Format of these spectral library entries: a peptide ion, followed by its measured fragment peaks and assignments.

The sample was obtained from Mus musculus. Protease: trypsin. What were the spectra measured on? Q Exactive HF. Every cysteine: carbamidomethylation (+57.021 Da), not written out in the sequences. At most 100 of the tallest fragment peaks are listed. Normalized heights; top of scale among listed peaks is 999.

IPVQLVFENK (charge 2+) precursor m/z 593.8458
	pic 84.045 intensité 95 = imm. E-18
	pic 84.081 intensité 208 = imm. K-17
	pic 86.097 intensité 999 = imm. L/I
	pic 97.415 intensité 135
	pic 101.071 intensité 158 = imm. Q
	pic 102.055 intensité 102 = imm. E
	pic 110.072 intensité 60
	pic 120.081 intensité 214 = imm. F
	pic 126.055 intensité 38
	pic 129.066 intensité 30
	pic 129.102 intensité 484 = y1-18
	pic 130.086 intensité 153 = y1-17
	pic 133.061 intensité 51
	pic 136.076 intensité 161
	pic 143.118 intensité 30
	pic 147.113 intensité 247 = y1
	pic 157.134 intensité 51
	pic 169.133 intensité 624 = internal PV-28
	pic 173.129 intensité 40
	pic 175.119 intensité 128
	pic 183.149 intensité 187 = a2
	pic 185.093 intensité 32
	pic 185.165 intensité 108 = internal LV-28
	pic 186.123 intensité 39
	pic 187.145 intensité 42
	pic 197.128 intensité 469 = internal PV
	pic 208.108 intensité 33
	pic 211.144 intensité 258 = b2
	pic 213.160 intensité 130 = internal LV
	pic 214.154 intensité 37 = internal QL-28
	pic 215.139 intensité 99
	pic 226.119 intensité 123
	pic 228.135 intensité 125 = internal VQ
	pic 235.107 intensité 32
	pic 242.150 intensité 58 = internal QL
	pic 244.093 intensité 59 = internal EN
	pic 244.129 intensité 59 = y2-17
	pic 258.145 intensité 33
	pic 260.198 intensité 38
	pic 261.156 intensité 290 = y2
	pic 263.139 intensité 132
	pic 277.116 intensité 40 = internal FE
	pic 280.165 intensité 99
	pic 285.009 intensité 121
	pic 296.197 intensité 105
	pic 310.212 intensité 109 = b3
	pic 325.187 intensité 353 = internal PVQ
	pic 331.233 intensité 37
	pic 334.176 intensité 142
	pic 341.220 intensité 136 = internal VQL
	pic 355.070 intensité 163
	pic 372.189 intensité 34 = y3-18
	pic 390.199 intensité 58 = y3
	pic 393.255 intensité 39
	pic 410.280 intensité 39
	pic 430.238 intensité 55 = y7-18^2
	pic 435.236 intensité 51
	pic 438.273 intensité 289 = b4
	pic 523.357 intensité 34 = a5
	pic 537.272 intensité 279 = y4
	pic 551.352 intensité 39 = b5
	pic 619.309 intensité 44 = y5-17
	pic 626.439 intensité 39
	pic 636.334 intensité 227 = y5
	pic 749.419 intensité 272 = y6
	pic 859.465 intensité 58 = y7-18
	pic 860.453 intensité 291 = y7-17
	pic 877.480 intensité 329 = y7
	pic 974.524 intensité 37
	pic 976.544 intensité 332 = y8
	pic 1073.588 intensité 172
Chance of being right: 99%